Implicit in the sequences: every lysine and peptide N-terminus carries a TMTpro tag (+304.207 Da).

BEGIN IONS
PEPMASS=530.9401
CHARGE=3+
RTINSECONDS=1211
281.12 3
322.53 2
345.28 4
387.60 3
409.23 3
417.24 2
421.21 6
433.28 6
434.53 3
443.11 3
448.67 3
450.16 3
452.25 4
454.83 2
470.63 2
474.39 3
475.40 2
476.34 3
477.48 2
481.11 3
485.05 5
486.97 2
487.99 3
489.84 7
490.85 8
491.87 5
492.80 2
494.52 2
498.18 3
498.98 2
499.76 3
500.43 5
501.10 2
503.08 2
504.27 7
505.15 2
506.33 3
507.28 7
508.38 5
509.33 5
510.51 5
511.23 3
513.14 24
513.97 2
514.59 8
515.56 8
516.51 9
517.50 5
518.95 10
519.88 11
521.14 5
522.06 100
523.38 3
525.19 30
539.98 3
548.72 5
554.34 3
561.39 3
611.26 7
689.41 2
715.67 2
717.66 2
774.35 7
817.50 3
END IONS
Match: QQQQYGHNQR - 99%
PTMs: only the fixed ones | Error: +0.1 ppm | Share of listed intensity explained: 18% | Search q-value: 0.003 | From protein: 5'-3' exoribonuclease 2 homolog (Rat1, Q9VM71)
Peak assignments:
mz,ion
417.24,y3
554.34,y4
611.26,y5
774.35,y6
433.28,b1
561.39,b2
689.41,b3
817.50,b4
490.85,b5²⁺
525.19,p-H2O³⁺

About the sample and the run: The sample analysed here came from Drosophila melanogaster. Experimental condition: material: larval brain; extract: streptavidin pull-down of biotinylated proteins. The peptides result from digestion with trypsin. Spectra were acquired by CID fragmentation; the instrument was Orbitrap Fusion Lumos. The fragment scans are low resolution (about ±0.5 m/z).